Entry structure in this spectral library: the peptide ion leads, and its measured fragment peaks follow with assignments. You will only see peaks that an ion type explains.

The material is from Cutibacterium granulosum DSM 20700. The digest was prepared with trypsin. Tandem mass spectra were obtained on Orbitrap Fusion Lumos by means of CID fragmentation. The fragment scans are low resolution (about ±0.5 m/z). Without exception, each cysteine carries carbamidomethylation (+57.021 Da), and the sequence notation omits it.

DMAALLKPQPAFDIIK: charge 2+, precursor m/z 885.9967
• 318.14 <7> (b3+)
• 371.22 <3> (b4-H2O+)
• 373.23 <6> (y3+)
• 389.28 <16> (b4+)
• 488.30 <8> (y4+)
• 502.26 <34> (b5+)
• 503.17 <11> (b5+ isotope)
• 587.38 <3> (a6+)
• 615.34 <22> (b6+)
• 616.26 <5> (b6+ isotope)
• 743.29 <3> (b7+)
• 803.42 <11> (y7+)
• 968.55 <5> (b9+)
• 1010.67 <4> (y9-H2O+)
• 1028.68 <100> (y9+)
• 1029.70 <53> (y9+ isotope)
• 1156.77 <28> (y10+)
• 1157.67 <17> (y10+ isotope)
• 1269.89 <5> (y11+)
• 1398.90 <3> (b13+)
• 1511.92 <3> (b14+)
• 1512.88 <3> (b14+ isotope)
• 1625.06 <6> (b15+)
• 1625.97 <6> (b15+ isotope)
ID confidence: 0.99

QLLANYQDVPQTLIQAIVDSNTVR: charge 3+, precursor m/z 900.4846
• 274.14 <11> (y2+)
• 375.31 <16> (y3+)
• 471.34 <10> (y4-H2O+)
• 489.38 <32> (y4+)
• 576.41 <52> (y5+)
• 577.42 <9> (y5+ isotope)
• 673.42 <12> (y6-H2O+)
• 691.40 <49> (y6+)
• 734.15 <36> (b13-H2O++)
• 790.38 <45> (y7+)
• 791.52 <28> (y7+ isotope)
• 903.45 <9> (y8+)
• 946.55 <10> (b8+)
• 955.53 <26> (b17++)
• 974.64 <16> (y9+)
• 1027.67 <9> (b9-H2O+)
• 1028.60 <29> (b9-NH3+)
• 1045.67 <100> (b9+)
• 1046.63 <47> (b9+ isotope)
• 1102.82 <23> (y10+)
• 1128.80 <10> (y20-H2O++)
• 1213.80 <21> (b22++)
• 1215.74 <19> (y11+)
• 1254.39 <26> (b23-H2O++)
ID confidence: 0.99

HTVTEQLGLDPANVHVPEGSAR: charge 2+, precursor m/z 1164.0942
• 390.27 <8> (y4+)
• 598.32 <2> (y6-H2O+)
• 616.33 <40> (y6+)
• 617.33 <7> (y6+ isotope)
• 696.50 <5> (b6+)
• 715.51 <5> (y7+)
• 716.40 <2> (y7+ isotope)
• 781.47 <4> (a7+)
• 791.51 <3> (b7-H2O+)
• 809.48 <8> (b7+)
• 852.47 <9> (y8+)
• 853.52 <2> (y8+ isotope)
• 866.50 <3> (b8+)
• 951.57 <3> (y9+)
• 961.54 <2> (b9-H2O+)
• 979.64 <8> (b9+)
• 1076.62 <9> (b10-H2O+)
• 1094.64 <74> (b10+)
• 1095.59 <21> (b10+ isotope)
• 1136.62 <2> (y11+)
• 1215.68 <3> (y12-H2O+)
• 1216.57 <2> (y12-H2O+ isotope)
• 1233.74 <100> (y12+)
• 1234.74 <40> (y12+ isotope)
• 1348.79 <9> (y13+)
• 1349.78 <4> (y13+ isotope)
• 1376.69 <3> (b13+)
• 1461.86 <5> (y14+)
• 1463.05 <3> (y14+ isotope)
• 1475.84 <6> (b14+)
• 1476.80 <4> (b14+ isotope)
• 1518.82 <7> (y15+)
• 1519.77 <4> (y15+ isotope)
• 1612.95 <9> (b15+)
• 1695.00 <2> (b16-NH3+)
• 1711.98 <31> (b16+)
• 1713.03 <20> (b16+ isotope)
ID confidence: 0.99

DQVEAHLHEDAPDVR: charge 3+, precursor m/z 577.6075
• 244.08 <23> (b2+)
• 274.20 <100> (y2+)
• 343.24 <6> (b3+)
• 486.32 <8> (y4+)
• 557.25 <10> (y5+)
• 623.71 <15> (b11++)
• 630.37 <12> (y11++)
• 680.21 <6> (b6+)
• 695.02 <26> (y12++)
• 729.54 <72> (b13++)
• 735.52 <16> (y13-H2O++)
• 744.57 <43> (y13++)
• 801.27 <11> (y7+)
ID confidence: 0.99